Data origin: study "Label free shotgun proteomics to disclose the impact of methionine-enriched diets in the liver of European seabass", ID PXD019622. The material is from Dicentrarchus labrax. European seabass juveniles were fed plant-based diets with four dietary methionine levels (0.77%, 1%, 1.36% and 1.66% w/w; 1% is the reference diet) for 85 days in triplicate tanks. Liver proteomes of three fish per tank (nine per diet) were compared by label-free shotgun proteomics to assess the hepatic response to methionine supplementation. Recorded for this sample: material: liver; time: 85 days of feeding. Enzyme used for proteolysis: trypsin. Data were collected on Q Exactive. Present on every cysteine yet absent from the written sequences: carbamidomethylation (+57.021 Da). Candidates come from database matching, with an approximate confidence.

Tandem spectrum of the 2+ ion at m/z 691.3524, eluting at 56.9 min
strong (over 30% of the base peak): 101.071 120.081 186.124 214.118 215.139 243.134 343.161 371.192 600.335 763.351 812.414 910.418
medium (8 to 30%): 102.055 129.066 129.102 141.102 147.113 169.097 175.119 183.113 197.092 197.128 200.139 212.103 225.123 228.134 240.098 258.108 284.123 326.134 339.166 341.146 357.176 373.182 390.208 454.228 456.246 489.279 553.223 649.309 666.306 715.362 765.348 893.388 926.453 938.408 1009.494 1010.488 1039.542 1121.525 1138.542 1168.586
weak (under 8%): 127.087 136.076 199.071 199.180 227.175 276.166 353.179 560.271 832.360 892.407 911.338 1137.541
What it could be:
* NVELNPDPNEIK	99%
Mods: none
Calculated monoisotopic mass: 1380.6885 Da
Precursor mass error: +1.3 ppm
Share of listed intensity explained: 42%
Bonds covered: 7 of 11
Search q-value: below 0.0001
Protein match: isopentenyl-diphosphate Delta-isomerase (idi1, A0A8P4G3Q9)
Protein positions: 258-269
Assigned peaks: y1 at 147.113 | y5 at 600.335 | y6 at 715.362 | y7 at 812.414 | y8 at 926.453 | y9 at 1039.542 | y10 at 1168.586 | b2 at 214.118 | b3 at 343.161 | b4 at 456.246 | y1-H2O at 129.102 | b2-NH3 at 197.092 | b3-NH3 at 326.134 | a2 at 186.124 | int(ELN-H2O) at 339.166 | int(PNE) at 341.146 | int(ELN) at 357.176 | int(ELNP) at 454.228 | int(PDPNE) at 553.223 | int(PDPNEI) at 666.306 | imm E at 102.055